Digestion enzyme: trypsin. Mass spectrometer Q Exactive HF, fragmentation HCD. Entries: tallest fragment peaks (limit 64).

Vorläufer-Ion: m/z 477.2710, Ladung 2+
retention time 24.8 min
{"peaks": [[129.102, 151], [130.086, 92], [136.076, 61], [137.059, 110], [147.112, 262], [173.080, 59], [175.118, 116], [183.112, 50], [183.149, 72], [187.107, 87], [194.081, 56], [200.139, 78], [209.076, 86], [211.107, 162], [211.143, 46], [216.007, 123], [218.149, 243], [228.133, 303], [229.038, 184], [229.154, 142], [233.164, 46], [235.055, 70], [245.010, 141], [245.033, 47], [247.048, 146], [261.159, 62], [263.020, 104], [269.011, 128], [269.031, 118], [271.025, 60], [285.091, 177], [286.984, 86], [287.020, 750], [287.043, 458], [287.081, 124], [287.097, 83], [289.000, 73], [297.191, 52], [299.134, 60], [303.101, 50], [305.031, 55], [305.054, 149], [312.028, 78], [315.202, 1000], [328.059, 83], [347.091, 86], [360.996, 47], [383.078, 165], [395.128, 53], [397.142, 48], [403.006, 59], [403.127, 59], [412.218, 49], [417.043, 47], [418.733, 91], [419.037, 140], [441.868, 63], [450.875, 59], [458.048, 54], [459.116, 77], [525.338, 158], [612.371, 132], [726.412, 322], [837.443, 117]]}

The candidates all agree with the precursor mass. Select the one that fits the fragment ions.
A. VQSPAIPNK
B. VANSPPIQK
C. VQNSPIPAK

(C)
Ion matches (b and y): 5 for A, 1 for B and 7 for C.

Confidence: 99%
Matched peaks: 129.102 [y1-H2O]; 130.086 [y1-NH3]; 147.112 [y1]; 200.139 [a2]; 211.107 [b2-NH3]; 218.149 [y2]; 228.133 [b2]; 297.191 [y3-H2O]; 299.134 [int. NSP]; 315.202 [y3]; 412.218 [int. NSPI]; 418.733 [y8-H2O++]; 525.338 [y5]; 612.371 [y6]; 726.412 [y7]; 837.443 [y8-NH3]